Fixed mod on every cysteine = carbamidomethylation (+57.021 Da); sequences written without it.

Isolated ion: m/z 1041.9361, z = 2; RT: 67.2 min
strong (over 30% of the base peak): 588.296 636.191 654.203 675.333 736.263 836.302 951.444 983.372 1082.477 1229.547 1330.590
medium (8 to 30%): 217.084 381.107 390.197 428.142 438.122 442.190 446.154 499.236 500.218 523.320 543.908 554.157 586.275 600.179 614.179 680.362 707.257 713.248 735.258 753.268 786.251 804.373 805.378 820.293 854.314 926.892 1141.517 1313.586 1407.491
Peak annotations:
588.30,y5+
1330.59,y11+
675.33,y6+
636.19,b7-H2O+
1082.48,y9+
654.20,b7+
836.30,b9-H2O+
983.37,b10-H2O+
1229.55,y10+
951.44,y8+
854.31,b9+
735.26,b8-H2O+
381.11,b4+
753.27,b8+
217.08,int. DT
390.20,y3+
804.37,y7+
438.12,b5+
1313.59,y11-NH3+
442.19,int. PTQD
Likeliest peptide: ADDGGDTVTFMFESPTQDK with a sodium ion in place of a proton (+21.982 Da) (unlocalised)
Conf.: very likely
Protein: Proliferating cellular nuclear antigen 1 (PCNA, Q9M7Q7)
Organism: Arabidopsis thaliana
Neutral mass: 2081.858 Da

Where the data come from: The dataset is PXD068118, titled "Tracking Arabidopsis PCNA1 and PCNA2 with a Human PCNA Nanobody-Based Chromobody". The sample originates from Arabidopsis thaliana. Sample conditions: material: flower buds; genotype: pPCNA1-PCNA1-TagRFP expressing; treatment: pull-down with RFP-Trap; extract: formaldehyde cross-linked RFP-Trap immunoprecipitate. For digestion, trypsin was used. Data were collected on timsTOF Pro 2.